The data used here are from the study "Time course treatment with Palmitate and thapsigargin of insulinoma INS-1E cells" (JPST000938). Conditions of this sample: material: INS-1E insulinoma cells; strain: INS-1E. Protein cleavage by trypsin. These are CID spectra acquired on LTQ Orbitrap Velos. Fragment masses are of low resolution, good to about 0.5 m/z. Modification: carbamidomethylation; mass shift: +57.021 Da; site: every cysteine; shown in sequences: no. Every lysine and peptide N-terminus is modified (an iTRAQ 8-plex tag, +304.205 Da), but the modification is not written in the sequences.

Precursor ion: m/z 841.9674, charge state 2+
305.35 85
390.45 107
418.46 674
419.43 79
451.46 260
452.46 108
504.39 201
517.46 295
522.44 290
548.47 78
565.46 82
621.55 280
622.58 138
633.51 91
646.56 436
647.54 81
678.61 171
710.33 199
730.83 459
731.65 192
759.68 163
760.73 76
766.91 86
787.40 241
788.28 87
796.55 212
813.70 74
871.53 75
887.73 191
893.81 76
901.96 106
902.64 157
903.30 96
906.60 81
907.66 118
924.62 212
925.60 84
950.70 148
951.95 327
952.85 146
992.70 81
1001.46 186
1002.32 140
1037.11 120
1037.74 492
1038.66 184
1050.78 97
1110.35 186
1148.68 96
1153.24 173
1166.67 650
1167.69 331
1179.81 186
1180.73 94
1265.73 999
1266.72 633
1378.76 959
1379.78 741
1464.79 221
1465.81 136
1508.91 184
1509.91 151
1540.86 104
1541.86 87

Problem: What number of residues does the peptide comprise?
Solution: 11 residues in total.

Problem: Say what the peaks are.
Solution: 504.39 = y4, 633.51 = y5, 796.55 = y6, 924.62 = y7, 1037.74 = y8, 1166.67 = y9, 1265.73 = y10, 418.46 = b1, 517.46 = b2, 646.56 = b3, 759.68 = b4, 887.73 = b5, 1050.78 = b6, 1179.81 = b7, 1508.91 = b10, 906.60 = y7-H2O, 1148.68 = y9-H2O, 390.45 = a1, 419.43 = b1 13C, 647.54 = b3 13C, 760.73 = b4 13C, 925.60 = y7 13C, 1038.66 = y8 13C, 1167.69 = y9 13C, 1180.73 = b7 13C, 1266.72 = y10 13C, 1509.91 = b10 13C

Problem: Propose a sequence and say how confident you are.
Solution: LVEIQYELTDR - very strong, 99%

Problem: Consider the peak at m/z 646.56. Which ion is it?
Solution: The ion b3 gives the peak at m/z 646.56; it corresponds to the first 3 residues (LVE), charge 1+.

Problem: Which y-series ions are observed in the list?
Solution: y4, y5, y6, y7, y8, y9 and y10.

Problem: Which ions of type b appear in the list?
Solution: b1, b2, b3, b4, b5, b6, b7 and b10.